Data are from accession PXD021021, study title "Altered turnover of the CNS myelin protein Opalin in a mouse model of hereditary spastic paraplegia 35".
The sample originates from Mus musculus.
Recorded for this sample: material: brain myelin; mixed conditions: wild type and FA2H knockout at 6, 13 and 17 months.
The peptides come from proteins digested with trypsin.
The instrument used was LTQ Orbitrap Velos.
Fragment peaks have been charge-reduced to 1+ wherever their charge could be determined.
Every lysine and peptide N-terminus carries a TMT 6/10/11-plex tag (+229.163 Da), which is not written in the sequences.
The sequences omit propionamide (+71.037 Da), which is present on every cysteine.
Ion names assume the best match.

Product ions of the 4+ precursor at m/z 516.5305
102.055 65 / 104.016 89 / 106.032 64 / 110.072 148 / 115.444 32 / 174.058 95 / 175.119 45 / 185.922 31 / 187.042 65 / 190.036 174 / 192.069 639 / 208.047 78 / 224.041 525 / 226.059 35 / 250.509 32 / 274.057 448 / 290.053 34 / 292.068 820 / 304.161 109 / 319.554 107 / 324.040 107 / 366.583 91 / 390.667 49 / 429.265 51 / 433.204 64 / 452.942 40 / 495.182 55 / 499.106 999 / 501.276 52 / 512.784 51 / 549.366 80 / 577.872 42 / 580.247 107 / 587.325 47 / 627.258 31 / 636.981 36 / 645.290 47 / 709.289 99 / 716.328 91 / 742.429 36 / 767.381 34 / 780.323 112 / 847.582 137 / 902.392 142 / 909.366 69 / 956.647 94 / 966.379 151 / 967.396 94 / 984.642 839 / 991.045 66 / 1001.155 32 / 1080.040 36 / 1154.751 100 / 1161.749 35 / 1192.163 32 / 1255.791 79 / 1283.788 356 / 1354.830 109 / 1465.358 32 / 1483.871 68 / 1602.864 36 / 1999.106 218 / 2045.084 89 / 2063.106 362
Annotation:
102.055: immonium E
110.072: immonium H
175.119: y1
304.161: y2
366.583: b5+++
390.667: y6++
433.204: y3
549.366: b5++
577.872: b6++
580.247: y4
587.325: b11+++
645.290: y5-CH4SO
709.289: y5
742.429: b9++
780.323: y6
847.582: b3
902.392: y8-CH4SO
909.366: y7
956.647: a4
966.379: y8
984.642: b4
1154.751: b6
1255.791: a7
1283.788: b7
1354.830: b8
1483.871: b9
2063.106: parent
Hits:
#1 LKFHLGEAEM(+15.99)EER (prob. 0.99)
Molecular formula: C85[13C]8H149N21[15N]2O27S; Calculated monoisotopic mass: 2062.0923 Da; Matched intensity: 40%; Bonds covered: 10 of 12; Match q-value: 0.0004; Protein: LanC-like protein 2 (Lancl2, Q9JJK2); Species: Mus musculus; Measured neutral mass: 2062.093 Da; Residues the ladder does not order: L1-F3